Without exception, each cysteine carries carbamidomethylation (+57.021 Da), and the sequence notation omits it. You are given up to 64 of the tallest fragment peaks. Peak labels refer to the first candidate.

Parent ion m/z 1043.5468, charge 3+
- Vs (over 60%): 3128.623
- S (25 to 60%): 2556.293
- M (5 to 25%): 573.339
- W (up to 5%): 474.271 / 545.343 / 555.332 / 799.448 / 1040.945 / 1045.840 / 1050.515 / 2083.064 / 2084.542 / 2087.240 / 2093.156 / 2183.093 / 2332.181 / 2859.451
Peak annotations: y19 (2083.06); y24 (2556.29); y27 +FGV (2859.45); b5 (474.27); b6 +V (573.34); b6-H2O (555.33); a6 (545.34); p (3128.62)
Rank 1: GVLFGVPGAFTPGCSK(+86.04)THLPGFVEQAGALK
Conf.: unlikely

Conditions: The sample was sourced from Mus musculus. Sample details: material: kidney. Digest: trypsin. Measured on timsTOF Pro. Processing: isotope clusters collapsed and converted to charge 1; other peaks left as measured.